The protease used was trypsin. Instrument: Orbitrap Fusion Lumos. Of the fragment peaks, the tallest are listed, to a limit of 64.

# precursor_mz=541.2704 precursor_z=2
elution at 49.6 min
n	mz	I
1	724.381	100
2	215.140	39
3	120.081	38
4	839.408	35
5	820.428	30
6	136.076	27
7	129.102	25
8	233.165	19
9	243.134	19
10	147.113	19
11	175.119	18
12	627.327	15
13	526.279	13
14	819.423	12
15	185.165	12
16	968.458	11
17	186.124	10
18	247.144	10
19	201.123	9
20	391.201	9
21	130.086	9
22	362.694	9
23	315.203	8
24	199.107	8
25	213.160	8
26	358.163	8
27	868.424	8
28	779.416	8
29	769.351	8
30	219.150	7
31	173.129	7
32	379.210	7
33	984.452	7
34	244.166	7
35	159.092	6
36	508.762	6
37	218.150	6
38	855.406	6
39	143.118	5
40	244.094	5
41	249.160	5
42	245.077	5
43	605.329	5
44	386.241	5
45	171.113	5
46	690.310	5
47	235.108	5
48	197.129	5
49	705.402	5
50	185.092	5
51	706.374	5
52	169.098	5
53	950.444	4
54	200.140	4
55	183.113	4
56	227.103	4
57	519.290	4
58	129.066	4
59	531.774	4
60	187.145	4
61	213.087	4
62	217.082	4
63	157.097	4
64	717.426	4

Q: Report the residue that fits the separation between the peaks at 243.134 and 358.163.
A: Gap of 115.029 observed, consistent with residue mass 115.027 for aspartate (D).

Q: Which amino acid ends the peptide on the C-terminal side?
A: Arginine (R).

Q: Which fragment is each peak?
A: y1 +R = 175.119, y3 +FG = 379.210, y4 +F = 526.279, y5 +T = 627.327, y6 +P = 724.381, y6²⁺ = 362.694, y7 +D = 839.408, y8 +E = 968.458, b2 +LE = 243.134, b3 +D = 358.163, y6-H2O = 706.374, y8-H2O = 950.444, a2 = 215.140, int(PT-CO) = 171.113, int(DP-CO) = 185.092, int(PT) = 199.107, int(DP) = 213.087, int(ED-CO) = 217.082, int(ED) = 245.077, Imm-F = 120.081

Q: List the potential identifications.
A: LEDPTFFGR (prob. 0.99)

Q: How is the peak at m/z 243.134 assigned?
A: m/z 243.134 represents b2, namely the first 2 residues (LE), charge 1+.

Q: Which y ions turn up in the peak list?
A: y1, y3, y4, y5, y6, y7 and y8.